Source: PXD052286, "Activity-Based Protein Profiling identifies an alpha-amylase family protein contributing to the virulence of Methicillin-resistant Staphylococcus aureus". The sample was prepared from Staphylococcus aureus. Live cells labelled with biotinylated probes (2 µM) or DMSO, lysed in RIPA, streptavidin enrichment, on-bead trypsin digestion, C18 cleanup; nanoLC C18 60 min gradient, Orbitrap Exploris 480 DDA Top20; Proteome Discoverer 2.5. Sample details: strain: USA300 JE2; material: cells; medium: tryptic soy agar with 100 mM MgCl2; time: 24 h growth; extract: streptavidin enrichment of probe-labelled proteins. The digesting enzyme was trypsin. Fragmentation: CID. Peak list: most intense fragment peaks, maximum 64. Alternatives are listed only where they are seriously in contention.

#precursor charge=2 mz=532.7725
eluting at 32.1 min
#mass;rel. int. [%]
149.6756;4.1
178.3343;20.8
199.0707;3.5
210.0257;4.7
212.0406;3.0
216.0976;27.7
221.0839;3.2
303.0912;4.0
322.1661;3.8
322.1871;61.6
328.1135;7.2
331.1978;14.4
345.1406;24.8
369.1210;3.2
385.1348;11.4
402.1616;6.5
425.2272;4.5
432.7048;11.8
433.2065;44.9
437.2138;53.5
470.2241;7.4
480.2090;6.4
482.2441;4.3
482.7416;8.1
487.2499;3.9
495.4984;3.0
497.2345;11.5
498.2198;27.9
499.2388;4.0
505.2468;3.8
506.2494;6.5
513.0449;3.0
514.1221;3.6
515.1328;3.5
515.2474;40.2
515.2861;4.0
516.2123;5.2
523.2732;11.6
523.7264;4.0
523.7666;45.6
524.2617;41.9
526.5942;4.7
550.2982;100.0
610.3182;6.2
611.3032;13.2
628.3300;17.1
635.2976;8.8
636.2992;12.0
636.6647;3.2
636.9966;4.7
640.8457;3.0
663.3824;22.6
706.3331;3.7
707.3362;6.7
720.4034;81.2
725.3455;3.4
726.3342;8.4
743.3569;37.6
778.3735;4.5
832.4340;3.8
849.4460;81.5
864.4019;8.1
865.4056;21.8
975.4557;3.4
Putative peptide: TNEGLLDFR - confident, 99%
PTMs: none
Chemical formula: C46H73N13O16
Calculated mass: 1063.5298 Da
Bonds covered: 7 of 8
Order not fixed by the main ion series: F8-R9
What each peak is: 322.1871 -> y2, 437.2138 -> y3, 550.2982 -> y4, 663.3824 -> y5, 720.4034 -> y6, 849.4460 -> y7, 425.2272 -> y7^2+, 482.2441 -> y8^2+, 216.0976 -> b2, 345.1406 -> b3, 402.1616 -> b4, 515.2474 -> b5, 628.3300 -> b6, 743.3569 -> b7, 199.0707 -> b2-NH3, 328.1135 -> b3-NH3, 385.1348 -> b4-NH3, 497.2345 -> b5-H2O, 498.2198 -> b5-NH3, 610.3182 -> b6-H2O, 611.3032 -> b6-NH3, 725.3455 -> b7-H2O, 726.3342 -> b7-NH3, 487.2499 -> a5, 523.7666 -> precursor-H2O^2+, 524.2617 -> precursor-NH3^2+